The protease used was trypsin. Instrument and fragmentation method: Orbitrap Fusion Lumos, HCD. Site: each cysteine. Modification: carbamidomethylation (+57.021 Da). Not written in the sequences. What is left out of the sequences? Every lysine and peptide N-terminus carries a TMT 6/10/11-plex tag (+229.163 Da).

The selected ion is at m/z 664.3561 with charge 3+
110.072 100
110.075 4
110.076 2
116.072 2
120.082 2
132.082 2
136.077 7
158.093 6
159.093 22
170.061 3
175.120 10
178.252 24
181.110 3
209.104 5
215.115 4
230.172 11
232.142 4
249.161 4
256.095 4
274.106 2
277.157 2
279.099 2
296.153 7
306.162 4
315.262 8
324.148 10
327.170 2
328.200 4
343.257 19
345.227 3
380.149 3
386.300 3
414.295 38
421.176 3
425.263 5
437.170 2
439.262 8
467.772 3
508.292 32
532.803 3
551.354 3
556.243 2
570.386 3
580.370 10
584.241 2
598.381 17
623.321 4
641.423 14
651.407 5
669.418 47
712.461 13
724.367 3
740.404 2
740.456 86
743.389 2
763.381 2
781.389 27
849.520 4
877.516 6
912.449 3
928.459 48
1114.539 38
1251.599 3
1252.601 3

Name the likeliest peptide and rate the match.
LAPSAAHWFGTDYLGR
Estimated probability: 99%

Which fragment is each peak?
110.072 -> H immonium, 120.082 -> F immonium, 136.077 -> Y immonium, 158.093 -> y1-NH3, 159.093 -> W immonium, 175.120 -> y1, 181.110 -> int. AH-CO, 209.104 -> int. AH, 215.115 -> y2-NH3, 230.172 -> whole tag, 232.142 -> y2, 249.161 -> int. YL-CO, 256.095 -> int. GTD-H2O, 274.106 -> int. GTD, 277.157 -> int. YL, 279.099 -> int. DY, 296.153 -> int. HW-CO, 315.262 -> a1, 324.148 -> int. HW, 327.170 -> int. APSA, 328.200 -> y3-NH3, 343.257 -> b1, 345.227 -> y3, 380.149 -> int. TDY, 386.300 -> a2, 414.295 -> b2, 421.176 -> int. FGTD, 437.170 -> int. GTDY, 439.262 -> b7++, 508.292 -> y4, 570.386 -> a4, 580.370 -> b4-H2O, 598.381 -> b4, 623.321 -> y5, 641.423 -> a5, 651.407 -> b5-H2O, 669.418 -> b5, 712.461 -> a6, 724.367 -> y6, 740.456 -> b6, 763.381 -> y7-H2O, 781.389 -> y7, 849.520 -> a7, 877.516 -> b7, 928.459 -> y8, 1114.539 -> y9, 1251.599 -> y10, 1252.601 -> y10 M+1

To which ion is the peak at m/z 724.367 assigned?
At m/z 724.367: y6, corresponding to the last 6 residues (TDYLGR), charge 1+.

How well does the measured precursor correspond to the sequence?
Compared with the calculated m/z (664.3494), the error amounts to +10.1 ppm.